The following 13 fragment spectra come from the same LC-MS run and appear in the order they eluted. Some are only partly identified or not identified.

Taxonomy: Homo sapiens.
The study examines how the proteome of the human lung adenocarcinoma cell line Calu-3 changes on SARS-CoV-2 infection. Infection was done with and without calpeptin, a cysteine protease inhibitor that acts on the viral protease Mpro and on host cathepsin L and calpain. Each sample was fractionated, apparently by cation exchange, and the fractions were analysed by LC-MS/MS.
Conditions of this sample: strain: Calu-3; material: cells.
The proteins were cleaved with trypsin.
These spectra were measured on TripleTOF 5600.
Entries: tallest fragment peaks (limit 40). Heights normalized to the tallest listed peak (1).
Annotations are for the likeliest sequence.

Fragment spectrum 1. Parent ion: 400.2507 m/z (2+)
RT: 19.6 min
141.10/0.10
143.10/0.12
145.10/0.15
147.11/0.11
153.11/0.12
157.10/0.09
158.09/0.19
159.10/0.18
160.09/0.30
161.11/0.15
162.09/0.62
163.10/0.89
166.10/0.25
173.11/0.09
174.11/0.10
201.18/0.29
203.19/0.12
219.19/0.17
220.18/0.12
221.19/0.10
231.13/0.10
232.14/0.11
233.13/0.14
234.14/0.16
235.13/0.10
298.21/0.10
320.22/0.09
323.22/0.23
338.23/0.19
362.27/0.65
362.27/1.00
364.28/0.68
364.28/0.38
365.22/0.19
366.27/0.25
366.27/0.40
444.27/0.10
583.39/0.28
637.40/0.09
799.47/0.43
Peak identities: no ion series assigned
Possible sequences: none found

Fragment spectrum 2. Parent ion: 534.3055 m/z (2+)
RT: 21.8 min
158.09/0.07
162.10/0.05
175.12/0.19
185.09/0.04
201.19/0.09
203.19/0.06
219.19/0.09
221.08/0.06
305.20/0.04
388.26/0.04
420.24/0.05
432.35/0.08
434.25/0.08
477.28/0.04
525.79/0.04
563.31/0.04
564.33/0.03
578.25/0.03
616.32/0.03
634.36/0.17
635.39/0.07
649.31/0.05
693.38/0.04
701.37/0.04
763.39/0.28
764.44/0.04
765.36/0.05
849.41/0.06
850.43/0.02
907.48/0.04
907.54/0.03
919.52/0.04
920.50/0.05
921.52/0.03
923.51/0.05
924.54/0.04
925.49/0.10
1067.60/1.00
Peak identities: y_1 +R (175.12) | y_5 (563.31) | y_6 +A (634.36) | b_1 +(itraq8)-E (434.25) | b_4 +AST (693.38) | a_3 (564.33) | p-NH3(2+) (525.79) | p (1067.60)
Possible sequences:
1) (itraq8)-EASTTVR | 70%

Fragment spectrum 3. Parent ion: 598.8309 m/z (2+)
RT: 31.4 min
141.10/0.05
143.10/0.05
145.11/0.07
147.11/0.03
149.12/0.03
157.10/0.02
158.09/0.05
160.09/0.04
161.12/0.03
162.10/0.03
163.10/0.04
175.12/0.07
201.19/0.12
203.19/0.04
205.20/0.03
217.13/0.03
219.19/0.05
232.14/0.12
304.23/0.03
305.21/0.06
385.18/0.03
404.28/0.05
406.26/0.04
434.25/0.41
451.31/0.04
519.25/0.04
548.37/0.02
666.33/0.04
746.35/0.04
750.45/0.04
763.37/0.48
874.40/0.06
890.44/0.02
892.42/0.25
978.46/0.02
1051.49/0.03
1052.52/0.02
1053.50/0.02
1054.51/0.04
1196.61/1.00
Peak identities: no ion series assigned
Possible sequences: no peptide assigned

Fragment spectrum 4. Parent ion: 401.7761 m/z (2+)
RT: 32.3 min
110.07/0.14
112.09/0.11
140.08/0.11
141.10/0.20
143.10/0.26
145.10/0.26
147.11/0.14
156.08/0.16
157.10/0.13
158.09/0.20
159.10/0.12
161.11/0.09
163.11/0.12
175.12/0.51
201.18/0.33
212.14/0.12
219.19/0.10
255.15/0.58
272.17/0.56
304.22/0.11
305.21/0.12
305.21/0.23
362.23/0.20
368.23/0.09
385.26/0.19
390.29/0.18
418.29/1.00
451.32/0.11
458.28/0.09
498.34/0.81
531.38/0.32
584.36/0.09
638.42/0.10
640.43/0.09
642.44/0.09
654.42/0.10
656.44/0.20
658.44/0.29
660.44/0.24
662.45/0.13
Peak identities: no ion series assigned
Possible sequences: no reliable match

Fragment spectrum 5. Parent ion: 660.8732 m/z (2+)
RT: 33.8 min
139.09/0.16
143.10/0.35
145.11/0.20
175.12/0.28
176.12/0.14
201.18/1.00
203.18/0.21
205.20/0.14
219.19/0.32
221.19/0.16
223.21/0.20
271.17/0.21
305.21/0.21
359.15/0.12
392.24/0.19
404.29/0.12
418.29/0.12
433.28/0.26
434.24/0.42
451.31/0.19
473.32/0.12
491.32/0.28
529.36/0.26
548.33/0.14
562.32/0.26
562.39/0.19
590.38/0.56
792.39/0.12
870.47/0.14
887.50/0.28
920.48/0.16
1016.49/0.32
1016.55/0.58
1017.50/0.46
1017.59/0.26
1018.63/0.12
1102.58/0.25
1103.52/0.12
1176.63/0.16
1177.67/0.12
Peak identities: y_1 +R (175.12) | y_4 +QIL (529.36) | y_7 +QTE (887.50) | b_2 +(itraq8)-EQ (562.32) | b_4 +TE (792.39) | b_5 +Q (920.48) | y_2-NH3 (271.17) | y_7-NH3 (870.47) | b_6-NH3 (1016.55)
Possible sequences:
1) (itraq8)-EQTEQILR | 65%

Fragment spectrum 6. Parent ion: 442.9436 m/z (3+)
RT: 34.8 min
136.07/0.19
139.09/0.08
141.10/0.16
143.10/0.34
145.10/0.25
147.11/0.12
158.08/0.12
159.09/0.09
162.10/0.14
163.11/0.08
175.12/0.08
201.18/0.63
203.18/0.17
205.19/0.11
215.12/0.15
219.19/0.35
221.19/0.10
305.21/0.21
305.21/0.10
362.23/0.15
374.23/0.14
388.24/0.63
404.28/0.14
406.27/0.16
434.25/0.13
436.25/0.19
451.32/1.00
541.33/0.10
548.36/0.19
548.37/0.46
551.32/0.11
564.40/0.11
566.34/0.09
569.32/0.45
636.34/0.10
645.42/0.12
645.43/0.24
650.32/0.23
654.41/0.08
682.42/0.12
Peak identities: no ion series assigned
Possible sequences: unidentified

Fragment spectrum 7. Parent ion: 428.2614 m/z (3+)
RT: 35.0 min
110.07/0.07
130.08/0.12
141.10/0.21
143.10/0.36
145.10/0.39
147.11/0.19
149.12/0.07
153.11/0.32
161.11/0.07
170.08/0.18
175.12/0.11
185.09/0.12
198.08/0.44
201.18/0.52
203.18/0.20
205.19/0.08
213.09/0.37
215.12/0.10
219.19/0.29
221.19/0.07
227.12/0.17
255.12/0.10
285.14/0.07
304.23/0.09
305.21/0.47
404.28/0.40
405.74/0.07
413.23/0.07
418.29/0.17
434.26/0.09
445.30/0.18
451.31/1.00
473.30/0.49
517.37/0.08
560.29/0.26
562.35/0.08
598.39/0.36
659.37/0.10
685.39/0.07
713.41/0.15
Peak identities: no ion series assigned
Possible sequences: not identified

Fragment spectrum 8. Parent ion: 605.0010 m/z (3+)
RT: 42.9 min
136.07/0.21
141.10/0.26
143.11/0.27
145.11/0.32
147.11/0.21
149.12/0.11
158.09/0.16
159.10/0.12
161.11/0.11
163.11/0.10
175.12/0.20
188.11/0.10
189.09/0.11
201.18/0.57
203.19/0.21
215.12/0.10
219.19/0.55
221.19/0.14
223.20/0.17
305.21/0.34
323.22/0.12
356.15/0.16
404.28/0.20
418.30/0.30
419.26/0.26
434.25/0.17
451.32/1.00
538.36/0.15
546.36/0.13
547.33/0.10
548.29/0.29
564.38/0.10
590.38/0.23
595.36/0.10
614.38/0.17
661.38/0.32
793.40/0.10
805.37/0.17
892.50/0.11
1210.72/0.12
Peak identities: no ion series assigned
Possible sequences: unidentified

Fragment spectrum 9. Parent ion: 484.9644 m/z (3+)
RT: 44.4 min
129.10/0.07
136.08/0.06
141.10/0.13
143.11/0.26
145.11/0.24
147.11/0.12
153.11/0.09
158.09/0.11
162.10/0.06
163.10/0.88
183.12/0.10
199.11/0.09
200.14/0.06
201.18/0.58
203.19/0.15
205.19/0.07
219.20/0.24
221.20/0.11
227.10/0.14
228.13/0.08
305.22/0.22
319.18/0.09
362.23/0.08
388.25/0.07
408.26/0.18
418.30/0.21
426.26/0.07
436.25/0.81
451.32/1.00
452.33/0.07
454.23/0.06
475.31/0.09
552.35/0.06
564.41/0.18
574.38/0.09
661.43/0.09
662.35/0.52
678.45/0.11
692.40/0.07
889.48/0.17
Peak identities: y_1 +K(itraq8) (451.32) | y_2 +I (564.41) | y_3 +N (678.45) | b_1 +(itraq8)-M (436.25) | b_3 +PE (662.35) | b_5 +IN (889.48) | y_3-NH3 (661.43) | a_1 (408.26) | int PEIN (454.23) | whole tag (305.22)
Possible sequences:
1) (itraq8)-MPEINIK(itraq8) | 80%

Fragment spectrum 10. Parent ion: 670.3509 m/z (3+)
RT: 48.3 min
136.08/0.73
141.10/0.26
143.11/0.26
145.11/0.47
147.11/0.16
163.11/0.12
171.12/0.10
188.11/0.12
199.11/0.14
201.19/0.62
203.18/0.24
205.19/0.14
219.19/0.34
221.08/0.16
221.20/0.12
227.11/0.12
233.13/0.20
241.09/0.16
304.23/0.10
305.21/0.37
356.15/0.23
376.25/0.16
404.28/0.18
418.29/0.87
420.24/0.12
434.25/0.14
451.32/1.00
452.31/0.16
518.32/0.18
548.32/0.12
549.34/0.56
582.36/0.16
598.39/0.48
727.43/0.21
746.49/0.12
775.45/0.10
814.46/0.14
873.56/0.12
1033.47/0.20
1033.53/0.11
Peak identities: no ion series assigned
Possible sequences: unidentified

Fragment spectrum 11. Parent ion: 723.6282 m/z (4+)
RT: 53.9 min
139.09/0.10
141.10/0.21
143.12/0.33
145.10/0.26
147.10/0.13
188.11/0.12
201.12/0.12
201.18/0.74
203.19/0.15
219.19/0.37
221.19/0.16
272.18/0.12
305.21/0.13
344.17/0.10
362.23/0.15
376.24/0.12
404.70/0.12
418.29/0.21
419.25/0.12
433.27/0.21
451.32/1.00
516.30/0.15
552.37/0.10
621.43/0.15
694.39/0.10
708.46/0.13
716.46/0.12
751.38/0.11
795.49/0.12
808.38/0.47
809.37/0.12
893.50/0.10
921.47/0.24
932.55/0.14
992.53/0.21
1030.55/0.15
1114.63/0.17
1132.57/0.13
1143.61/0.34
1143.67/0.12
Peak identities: no ion series assigned
Possible sequences: no reliable match

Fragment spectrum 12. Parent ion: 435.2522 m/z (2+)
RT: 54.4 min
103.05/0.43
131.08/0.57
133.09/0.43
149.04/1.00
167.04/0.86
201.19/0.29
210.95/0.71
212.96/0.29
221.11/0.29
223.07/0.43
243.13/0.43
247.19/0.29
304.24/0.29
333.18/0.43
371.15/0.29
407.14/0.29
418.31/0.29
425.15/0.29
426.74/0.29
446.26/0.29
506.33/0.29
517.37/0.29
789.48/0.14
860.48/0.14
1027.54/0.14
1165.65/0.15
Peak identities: no ion series assigned
Possible sequences: no confident match

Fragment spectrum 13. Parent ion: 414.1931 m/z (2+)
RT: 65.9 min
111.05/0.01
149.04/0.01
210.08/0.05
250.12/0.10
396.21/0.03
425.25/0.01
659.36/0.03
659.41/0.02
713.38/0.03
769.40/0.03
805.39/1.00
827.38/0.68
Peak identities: no ion series assigned
Possible sequences: no reliable match